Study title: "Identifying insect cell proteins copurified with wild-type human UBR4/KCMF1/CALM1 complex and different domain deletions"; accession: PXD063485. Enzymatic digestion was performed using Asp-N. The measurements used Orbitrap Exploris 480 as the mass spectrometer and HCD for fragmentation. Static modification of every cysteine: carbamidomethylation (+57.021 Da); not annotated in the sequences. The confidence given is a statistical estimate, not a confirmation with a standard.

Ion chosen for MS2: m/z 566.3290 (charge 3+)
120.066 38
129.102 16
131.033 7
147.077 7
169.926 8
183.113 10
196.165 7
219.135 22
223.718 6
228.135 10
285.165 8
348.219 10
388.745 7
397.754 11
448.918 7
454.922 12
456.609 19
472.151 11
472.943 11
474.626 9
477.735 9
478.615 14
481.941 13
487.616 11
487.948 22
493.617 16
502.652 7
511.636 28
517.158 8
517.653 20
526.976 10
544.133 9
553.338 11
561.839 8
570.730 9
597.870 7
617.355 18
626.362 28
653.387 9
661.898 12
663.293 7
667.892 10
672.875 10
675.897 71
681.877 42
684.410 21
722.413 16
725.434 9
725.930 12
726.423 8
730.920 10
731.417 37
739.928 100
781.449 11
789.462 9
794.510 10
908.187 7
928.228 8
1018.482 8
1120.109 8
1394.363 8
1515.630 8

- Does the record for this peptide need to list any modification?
  The answer is no.

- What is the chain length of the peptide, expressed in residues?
  A total of 15 residues.

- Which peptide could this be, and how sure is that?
  APRKNKVAKEEVQVT
Confidence in the match: confident
Other possibilities: -

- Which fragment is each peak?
  120.07 -> y(1) | 219.14 -> y(2) | 228.14 -> VQ internal | 348.22 -> b(6)^2+ | 388.75 -> b(7)-18^2+ | 397.75 -> b(7)^2+ | 561.84 -> b(10)^2+ | 617.36 -> b(11)-18^2+ | 626.36 -> b(11)^2+ | 675.90 -> b(12)^2+ | 730.92 -> b(13)-18^2+ | 731.42 -> b(13)-17^2+ | 739.93 -> b(13)^2+ | 789.46 -> b(14)^2+

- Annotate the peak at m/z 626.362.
  m/z 626.362, ion b(11)^2+, the first 11 residues (APRKNKVAKEE), charge 2+.

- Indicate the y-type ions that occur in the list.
  y1 and y2.

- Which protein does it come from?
  40S ribosomal protein S14 (LOC113500782, A0A7E5WBC0), residues 2 to 16.

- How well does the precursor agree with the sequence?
  The mass error is +1.2 ppm, as the calculated m/z is 566.3283.